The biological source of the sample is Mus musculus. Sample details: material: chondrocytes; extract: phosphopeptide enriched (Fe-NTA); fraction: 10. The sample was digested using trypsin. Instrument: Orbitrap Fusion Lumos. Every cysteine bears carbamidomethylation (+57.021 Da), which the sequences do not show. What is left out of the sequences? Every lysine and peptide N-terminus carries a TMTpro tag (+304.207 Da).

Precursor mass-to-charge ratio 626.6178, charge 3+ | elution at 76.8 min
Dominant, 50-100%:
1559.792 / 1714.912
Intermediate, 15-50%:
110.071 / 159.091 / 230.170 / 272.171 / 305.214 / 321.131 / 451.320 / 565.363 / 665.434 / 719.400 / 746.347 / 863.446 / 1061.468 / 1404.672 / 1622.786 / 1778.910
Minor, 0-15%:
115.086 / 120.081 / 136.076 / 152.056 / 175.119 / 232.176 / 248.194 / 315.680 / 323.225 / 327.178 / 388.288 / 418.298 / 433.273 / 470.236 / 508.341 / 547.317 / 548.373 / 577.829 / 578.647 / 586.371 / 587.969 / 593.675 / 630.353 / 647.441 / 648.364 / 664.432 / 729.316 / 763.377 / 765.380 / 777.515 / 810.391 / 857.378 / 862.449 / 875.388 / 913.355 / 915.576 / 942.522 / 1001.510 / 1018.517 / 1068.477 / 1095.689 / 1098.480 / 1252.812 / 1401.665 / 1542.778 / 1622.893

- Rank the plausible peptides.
  QNTAWEFEES[+79.9663]PR
Confidence: confident, 99%
Other possibilities: nothing close

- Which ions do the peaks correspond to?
  F immonium (120.081), W immonium (159.091), y1 (175.119), y2 (272.171), tag ion (305.214), b1 (433.273), y4-H3PO4 (470.236), b2 (547.317), b3-H2O (630.353), b3 (648.364), b4 (719.400), y6-H3PO4 (746.347), y7-H3PO4 (875.388), y8-H3PO4 (1061.468)

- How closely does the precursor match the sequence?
  Using the theoretical m/z of 626.6179, one obtains an error of -0.1 ppm.

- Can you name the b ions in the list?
  b1, b2, b3 and b4.

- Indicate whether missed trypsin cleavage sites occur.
  No.

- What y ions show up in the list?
  y1 and y2.